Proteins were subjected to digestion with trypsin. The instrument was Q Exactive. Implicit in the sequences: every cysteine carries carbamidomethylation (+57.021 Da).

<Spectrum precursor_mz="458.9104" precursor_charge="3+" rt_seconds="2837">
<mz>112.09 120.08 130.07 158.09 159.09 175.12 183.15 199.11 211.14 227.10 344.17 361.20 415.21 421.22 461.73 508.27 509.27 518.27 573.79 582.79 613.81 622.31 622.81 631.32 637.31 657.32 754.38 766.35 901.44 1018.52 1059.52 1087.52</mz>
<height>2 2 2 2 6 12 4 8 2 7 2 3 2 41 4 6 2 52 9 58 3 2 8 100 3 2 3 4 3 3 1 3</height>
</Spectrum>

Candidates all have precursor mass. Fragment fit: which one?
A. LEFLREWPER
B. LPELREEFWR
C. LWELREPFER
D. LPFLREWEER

(B)

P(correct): 99%
Fragment annotation:
175.12	y1
361.20	y2
508.27	y3
637.31	y4
766.35	y5
461.73	y6^2
518.27	y7^2
582.79	y8^2
631.32	y9^2
421.22	y9^3
211.14	b2
158.09	y1-17
344.17	y2-17
1018.52	y7-17
509.27	y7-18^2
573.79	y8-18^2
622.31	y9-18^2
622.81	y9-17^2
183.15	a2
199.11	internal-PE-28
227.10	internal-PE
754.38	internal-PELREE
112.09	imm. R-17
120.08	imm. F
159.09	imm. W